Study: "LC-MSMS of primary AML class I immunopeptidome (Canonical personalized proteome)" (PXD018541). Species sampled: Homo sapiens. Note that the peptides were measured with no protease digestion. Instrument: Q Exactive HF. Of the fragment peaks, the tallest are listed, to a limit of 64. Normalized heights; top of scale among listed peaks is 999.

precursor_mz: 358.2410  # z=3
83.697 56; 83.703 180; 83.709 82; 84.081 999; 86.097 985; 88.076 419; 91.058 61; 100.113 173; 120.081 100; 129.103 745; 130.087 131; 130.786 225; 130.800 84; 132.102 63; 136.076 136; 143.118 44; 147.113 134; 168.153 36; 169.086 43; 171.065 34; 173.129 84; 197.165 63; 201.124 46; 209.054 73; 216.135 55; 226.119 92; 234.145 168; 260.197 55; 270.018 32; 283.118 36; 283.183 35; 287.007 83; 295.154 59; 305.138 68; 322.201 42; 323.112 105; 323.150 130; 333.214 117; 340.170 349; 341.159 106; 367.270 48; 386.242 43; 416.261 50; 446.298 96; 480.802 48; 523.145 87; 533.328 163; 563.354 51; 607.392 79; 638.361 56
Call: KLGLKSLVSK
Probability: 0.65
Other candidates: KLGIKSLVSK - 0.35
The sequence fits with Ile and with Leu.
Labelled peaks for the leading candidate: 84.081 imm. K-NH3; 86.097 imm. L/I; 129.103 y1-H2O; 234.145 y2; 533.328 y5; 147.113 y1; 130.087 y1-NH3; 333.214 y3; 446.298 y4; 216.135 y2-H2O; 386.242 int GLKS